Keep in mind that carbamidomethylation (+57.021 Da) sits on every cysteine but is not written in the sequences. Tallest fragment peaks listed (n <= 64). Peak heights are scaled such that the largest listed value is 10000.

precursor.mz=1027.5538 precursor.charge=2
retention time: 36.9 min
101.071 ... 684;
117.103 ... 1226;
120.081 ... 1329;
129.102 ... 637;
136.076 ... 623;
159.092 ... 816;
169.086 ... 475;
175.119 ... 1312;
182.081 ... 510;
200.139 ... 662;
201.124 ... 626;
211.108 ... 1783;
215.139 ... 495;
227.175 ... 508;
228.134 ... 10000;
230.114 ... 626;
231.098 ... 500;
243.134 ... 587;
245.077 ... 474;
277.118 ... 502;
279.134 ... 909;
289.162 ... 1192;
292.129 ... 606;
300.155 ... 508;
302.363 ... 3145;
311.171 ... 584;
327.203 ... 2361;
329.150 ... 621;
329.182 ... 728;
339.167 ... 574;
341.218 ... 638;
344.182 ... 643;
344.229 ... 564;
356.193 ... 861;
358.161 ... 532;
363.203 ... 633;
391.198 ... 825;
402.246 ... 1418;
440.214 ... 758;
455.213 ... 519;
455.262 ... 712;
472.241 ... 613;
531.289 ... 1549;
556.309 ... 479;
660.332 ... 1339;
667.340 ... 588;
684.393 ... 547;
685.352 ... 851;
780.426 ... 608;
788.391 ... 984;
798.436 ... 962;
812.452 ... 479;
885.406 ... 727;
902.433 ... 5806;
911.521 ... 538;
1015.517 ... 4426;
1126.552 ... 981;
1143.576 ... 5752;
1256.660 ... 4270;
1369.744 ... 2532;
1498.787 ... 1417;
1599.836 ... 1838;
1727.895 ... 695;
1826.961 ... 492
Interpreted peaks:
175.119 → y1 +R
289.162 → y2 +N
402.246 → y3 +L
531.289 → y4 +E
660.332 → y5 +E
788.391 → y6 +Q
902.433 → y7 +N
1015.517 → y8 +I
1143.576 → y9 +Q
1256.660 → y10 +L
1369.744 → y11 +L
1498.787 → y12 +E
1599.836 → y13 +T
1727.895 → y14 +Q
1826.961 → y15 +V
228.134 → b2 +VQ
327.203 → b3 +V
455.262 → b4 +Q
556.309 → b5 +T
685.352 → b6 +E
798.436 → b7 +L
911.521 → b8 +L
885.406 → y7-NH3
1126.552 → y9-NH3
211.108 → b2-NH3
667.340 → b6-H2O
780.426 → b7-H2O
200.139 → a2
215.139 → int. EL-CO
227.175 → int. LL
230.114 → int. QT
231.098 → int. TE
243.134 → int. EL
311.171 → int. VQT-H2O
329.182 → int. VQT
344.182 → int. TEL
356.193 → int. QVQ
472.241 → int. QTEL
101.071 → Imm-Q
Putative peptide: VQVQTELLQINQEELNR (0.99)
Modified residues: none
Elemental formula: C87H148N26O31
Calculated mass: 2053.0804 Da
Mass error: +6.2 ppm
Bond coverage: 15 of 16
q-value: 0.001
Residues the ladder does not order: V1-Q2

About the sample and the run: Derived from Legionella pneumophila. The digesting enzyme was trypsin. MS instrument: Q Exactive | fragmentation: HCD.